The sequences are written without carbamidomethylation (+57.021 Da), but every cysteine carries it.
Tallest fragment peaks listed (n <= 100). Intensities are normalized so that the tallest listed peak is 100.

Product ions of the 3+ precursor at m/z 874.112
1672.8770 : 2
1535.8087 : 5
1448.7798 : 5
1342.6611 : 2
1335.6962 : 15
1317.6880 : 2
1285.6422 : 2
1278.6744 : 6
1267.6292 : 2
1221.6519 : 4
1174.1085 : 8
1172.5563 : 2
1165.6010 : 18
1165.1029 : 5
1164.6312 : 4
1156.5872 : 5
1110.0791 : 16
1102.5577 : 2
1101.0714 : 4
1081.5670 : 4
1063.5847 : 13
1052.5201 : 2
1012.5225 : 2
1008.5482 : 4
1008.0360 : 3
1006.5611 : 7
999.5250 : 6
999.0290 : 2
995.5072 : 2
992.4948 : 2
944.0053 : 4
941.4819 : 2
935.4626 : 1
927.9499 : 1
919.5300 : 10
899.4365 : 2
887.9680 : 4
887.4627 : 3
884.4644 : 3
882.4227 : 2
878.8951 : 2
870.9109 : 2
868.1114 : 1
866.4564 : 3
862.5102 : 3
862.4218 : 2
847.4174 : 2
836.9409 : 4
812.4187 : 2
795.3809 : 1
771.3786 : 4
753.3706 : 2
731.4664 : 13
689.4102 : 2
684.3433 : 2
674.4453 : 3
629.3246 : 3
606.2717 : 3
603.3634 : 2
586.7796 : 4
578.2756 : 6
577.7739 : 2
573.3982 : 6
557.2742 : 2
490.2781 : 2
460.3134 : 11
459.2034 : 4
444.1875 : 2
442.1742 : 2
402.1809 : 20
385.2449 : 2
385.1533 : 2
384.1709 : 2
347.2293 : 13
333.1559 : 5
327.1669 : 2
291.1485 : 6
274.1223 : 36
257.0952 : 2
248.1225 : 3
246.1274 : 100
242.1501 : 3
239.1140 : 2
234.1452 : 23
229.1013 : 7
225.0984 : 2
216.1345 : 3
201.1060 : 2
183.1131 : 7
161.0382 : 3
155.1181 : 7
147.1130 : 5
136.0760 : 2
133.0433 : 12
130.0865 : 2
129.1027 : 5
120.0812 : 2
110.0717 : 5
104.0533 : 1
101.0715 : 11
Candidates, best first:
  CLQGFQLTHSLGGGTGSGMGTLLLSK 50%
  CLQGFQLTHSLGGGTGSGMGTLLISK 50%
The I/L forms fit the peaks equally well.
Measured neutral mass: 2619.314 Da
Assigned peaks, taking the likeliest candidate:
147.1130	y1
234.1452	y2
347.2293	y3
460.3134	y4
573.3982	y5
674.4453	y6
731.4664	y7
862.5102	y8
919.5300	y9
1006.5611	y10
1063.5847	y11
1164.6312	y12
1221.6519	y13
1278.6744	y14
1335.6962	y15
1448.7798	y16
1535.8087	y17
1672.8770	y18
836.9409	y18²⁺
887.4627	y19²⁺
944.0053	y20²⁺
1008.0360	y21²⁺
1081.5670	y22²⁺
1110.0791	y23²⁺
1174.1085	y24²⁺
274.1223	b2
402.1809	b3
459.2034	b4
606.2717	b5
847.4174	b7
1172.5563	b10
586.7796	b10²⁺
1285.6422	b11
1342.6611	b12
129.1027	y1-H2O
130.0865	y1-NH3
216.1345	y2-H2O
1317.6880	y15-H2O
999.0290	y21-H2O²⁺
999.5250	y21-NH3²⁺
1101.0714	y23-H2O²⁺
1165.1029	y24-H2O²⁺
1165.6010	y24-NH3²⁺
384.1709	b3-H2O
385.1533	b3-NH3
442.1742	b4-NH3
577.7739	b10-H2O²⁺
1267.6292	b11-H2O
870.9109	b18-H2O²⁺
133.0433	a1
246.1274	a2
578.2756	a5
868.1114	precursor-H2O³⁺
225.0984	int. HS
239.1140	int. TH
242.1501	int. LQ
333.1559	int. QGF
385.2449	int. GTLL
101.0715	Imm-Q
104.0533	Imm-M
110.0717	Imm-H
120.0812	Imm-F
887.9680	y19²⁺ 13C

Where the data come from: Organism of origin: Homo sapiens. Sample details: material: kidney tissue; method: LC-MS/MS, Q Exactive HF. Precursors were fragmented using HCD.